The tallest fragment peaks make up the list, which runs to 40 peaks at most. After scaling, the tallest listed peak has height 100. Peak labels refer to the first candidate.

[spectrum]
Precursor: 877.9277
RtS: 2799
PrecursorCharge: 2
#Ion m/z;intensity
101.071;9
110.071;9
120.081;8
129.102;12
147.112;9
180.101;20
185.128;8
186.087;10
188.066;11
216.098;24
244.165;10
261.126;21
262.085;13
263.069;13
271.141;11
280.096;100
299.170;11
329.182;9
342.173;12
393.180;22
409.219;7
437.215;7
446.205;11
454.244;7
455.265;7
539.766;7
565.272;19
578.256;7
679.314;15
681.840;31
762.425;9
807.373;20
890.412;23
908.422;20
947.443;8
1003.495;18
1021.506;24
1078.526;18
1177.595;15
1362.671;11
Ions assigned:
- y2 +M(ox)N, 280.096
- y3 +L, 393.180
- y5 +NA, 578.256
- b2 +LA, 185.128
- b4 +DH, 437.215
- b5 +Q, 565.272
- b6 +N, 679.314
- b7 +Q, 807.373
- b8 +T, 908.422
- b9 +I, 1021.506
- b10 +G, 1078.526
- b10 2+, 539.766
- b11 +V, 1177.595
- b13 +NA, 1362.671
- b13 2+, 681.840
- y2-CH4SO, 216.098
- y2-H2O, 262.085
- y2-NH3, 263.069
- y3-CH4SO, 329.182
- b8-H2O, 890.412
- b8-NH3 2+, 446.205
- b9-H2O, 1003.495
- a4, 409.219
- int(NA), 186.087
- int(LM(ox)), 261.126
- int(GVN), 271.141
- int(NAL), 299.170
- Q immonium, 101.071
- H immonium, 110.071
Candidate: LADHQNQTIGVNALM(ox)N
Match confidence: almost certain
Calculated monoisotopic mass: 1753.8417 Da
Precursor mass error: -0.5 ppm
Cleavages seen: 11 of 15
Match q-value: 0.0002
Measured neutral mass: 1753.841 Da
Peptide ends: one end was not made by the enzyme
Residues the ladder does not order: L1-A2, D3-H4, N12-A13, M15-N16

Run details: Sampled organism(s): Drosophila melanogaster. The digesting enzyme was trypsin. Peptides were fragmented with HCD and the spectra were recorded on Q Exactive.